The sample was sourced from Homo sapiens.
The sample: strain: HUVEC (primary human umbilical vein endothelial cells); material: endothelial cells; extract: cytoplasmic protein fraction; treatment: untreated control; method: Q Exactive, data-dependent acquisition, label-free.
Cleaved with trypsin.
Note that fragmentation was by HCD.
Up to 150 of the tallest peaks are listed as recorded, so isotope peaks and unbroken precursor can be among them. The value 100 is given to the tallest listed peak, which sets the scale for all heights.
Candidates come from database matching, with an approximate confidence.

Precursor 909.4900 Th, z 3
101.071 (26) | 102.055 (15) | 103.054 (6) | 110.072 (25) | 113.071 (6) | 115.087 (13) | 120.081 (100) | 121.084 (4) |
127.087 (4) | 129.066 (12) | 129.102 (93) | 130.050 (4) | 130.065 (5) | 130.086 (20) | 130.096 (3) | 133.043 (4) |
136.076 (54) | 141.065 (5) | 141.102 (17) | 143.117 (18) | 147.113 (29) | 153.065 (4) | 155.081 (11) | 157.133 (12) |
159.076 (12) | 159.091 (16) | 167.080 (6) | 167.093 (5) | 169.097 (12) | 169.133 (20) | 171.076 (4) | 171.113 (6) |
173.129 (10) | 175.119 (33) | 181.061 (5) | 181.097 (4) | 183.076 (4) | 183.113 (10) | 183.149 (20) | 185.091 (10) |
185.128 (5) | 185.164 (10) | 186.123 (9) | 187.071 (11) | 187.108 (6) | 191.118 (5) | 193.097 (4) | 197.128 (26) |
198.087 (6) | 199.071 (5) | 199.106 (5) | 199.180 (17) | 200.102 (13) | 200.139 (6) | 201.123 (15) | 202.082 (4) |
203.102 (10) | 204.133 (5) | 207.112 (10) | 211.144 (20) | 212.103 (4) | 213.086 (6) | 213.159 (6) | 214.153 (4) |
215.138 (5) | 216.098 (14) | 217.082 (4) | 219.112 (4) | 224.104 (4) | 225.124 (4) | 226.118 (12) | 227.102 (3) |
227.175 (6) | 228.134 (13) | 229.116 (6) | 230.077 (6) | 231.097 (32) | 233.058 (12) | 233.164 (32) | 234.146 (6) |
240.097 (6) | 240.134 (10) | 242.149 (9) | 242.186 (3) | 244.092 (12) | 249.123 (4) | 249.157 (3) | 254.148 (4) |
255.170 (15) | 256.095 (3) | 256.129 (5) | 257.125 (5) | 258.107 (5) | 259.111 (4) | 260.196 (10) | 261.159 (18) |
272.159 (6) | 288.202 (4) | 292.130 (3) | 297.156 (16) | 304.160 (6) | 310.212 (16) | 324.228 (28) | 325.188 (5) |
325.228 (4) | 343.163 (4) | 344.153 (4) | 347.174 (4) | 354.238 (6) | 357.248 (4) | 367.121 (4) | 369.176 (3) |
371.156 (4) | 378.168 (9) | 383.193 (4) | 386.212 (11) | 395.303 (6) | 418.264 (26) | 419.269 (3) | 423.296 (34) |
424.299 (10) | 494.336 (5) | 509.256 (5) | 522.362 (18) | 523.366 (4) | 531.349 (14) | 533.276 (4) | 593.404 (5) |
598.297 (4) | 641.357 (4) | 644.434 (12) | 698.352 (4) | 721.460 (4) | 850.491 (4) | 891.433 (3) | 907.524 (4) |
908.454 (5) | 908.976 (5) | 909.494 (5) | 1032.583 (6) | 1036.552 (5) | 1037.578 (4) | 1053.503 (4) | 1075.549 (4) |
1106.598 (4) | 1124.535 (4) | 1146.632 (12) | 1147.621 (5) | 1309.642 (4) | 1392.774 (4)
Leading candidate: VPILVAQEGESSQQLNDSSVIISALK as its M+1 isotope [0.40]; else VPILVAQEGESSQQ(+0.98)LNDSSVIISALK [0.20]; else VPILVAQEGESSQ(+0.98)QLNDSSVIISALK [0.20]; else VPILVAQEGESSQQLN(+0.98)DSSVIISALK [0.10]
From protein: Prostaglandin E synthase 2 (PTGES2, Q9H7Z7) | Position in protein: 148-173
Assigned peaks (best match):
y1: 147.113
y2: 260.196
y4: 418.264
y5: 531.349
y6: 644.434
y10: 1032.583
y11: 1146.632
b2: 197.128
b3: 310.212
b4: 423.296
b5: 522.362
b6: 593.404
b7: 721.460
b8: 850.491
b9: 907.524
b10: 1036.552
y1-H2O: 129.102
y1-NH3: 130.086
y2-H2O: 242.186
y4-NH3 2+: 201.123
a2: 169.133
a4: 395.303
internal ISA-H2O: 254.148
internal ISA: 272.159
internal PIL: 324.228
internal LND: 343.163
internal SQQ: 344.153
internal PILVA: 494.336
Q immonium: 101.071
E immonium: 102.055
internal PIL M+1: 325.228
y4 M+1: 419.269
b4 M+1: 424.299
b5 M+1: 523.366